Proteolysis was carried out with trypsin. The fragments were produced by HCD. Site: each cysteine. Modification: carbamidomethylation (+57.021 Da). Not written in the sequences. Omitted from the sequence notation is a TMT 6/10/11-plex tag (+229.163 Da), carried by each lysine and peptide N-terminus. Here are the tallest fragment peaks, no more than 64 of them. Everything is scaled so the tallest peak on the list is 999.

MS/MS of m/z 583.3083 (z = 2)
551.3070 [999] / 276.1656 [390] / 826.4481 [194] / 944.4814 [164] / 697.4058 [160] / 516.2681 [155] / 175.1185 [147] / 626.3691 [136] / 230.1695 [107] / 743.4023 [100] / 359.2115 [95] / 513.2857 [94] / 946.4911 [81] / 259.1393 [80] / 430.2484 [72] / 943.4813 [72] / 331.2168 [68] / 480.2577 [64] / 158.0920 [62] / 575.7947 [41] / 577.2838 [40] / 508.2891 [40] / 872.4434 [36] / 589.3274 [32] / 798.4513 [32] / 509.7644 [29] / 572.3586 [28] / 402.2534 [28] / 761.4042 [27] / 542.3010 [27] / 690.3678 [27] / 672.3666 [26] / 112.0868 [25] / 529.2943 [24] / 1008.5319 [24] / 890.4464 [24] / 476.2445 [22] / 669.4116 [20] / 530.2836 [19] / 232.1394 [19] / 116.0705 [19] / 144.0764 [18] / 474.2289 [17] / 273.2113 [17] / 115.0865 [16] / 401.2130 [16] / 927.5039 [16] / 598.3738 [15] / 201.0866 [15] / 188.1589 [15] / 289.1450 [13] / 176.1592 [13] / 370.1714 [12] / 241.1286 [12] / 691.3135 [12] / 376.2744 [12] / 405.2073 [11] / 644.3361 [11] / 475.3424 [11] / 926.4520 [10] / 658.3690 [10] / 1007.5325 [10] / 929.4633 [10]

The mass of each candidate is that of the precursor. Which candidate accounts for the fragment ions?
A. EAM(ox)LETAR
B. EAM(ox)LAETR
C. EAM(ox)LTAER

Best fit: B
Matched b and y ion counts: 7 for A, 11 for B and 7 for C.

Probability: 99%
Peak labels: [(551.3070, "p-CH4SO++"), (276.1656, "y(2)"), (826.4481, "b(6)-CH4SO"), (697.4058, "b(5)-CH4SO"), (175.1185, "y(1)"), (626.3691, "b(4)-CH4SO"), (230.1695, "whole tag"), (743.4023, "y(7)-CH4SO"), (359.2115, "b(1)"), (513.2857, "b(3)-CH4SO"), (259.1393, "y(2)-NH3"), (430.2484, "b(2)"), (331.2168, "a(1)"), (158.0920, "y(1)-NH3"), (577.2838, "b(3)"), (872.4434, "b(6)-H2O"), (589.3274, "y(5)"), (402.2534, "a(2)"), (761.4042, "b(5)"), (690.3678, "b(4)"), (672.3666, "y(6)-CH4SO"), (112.0868, "imm. R-NH3"), (890.4464, "b(6)"), (476.2445, "y(4)"), (405.2073, "y(3)")]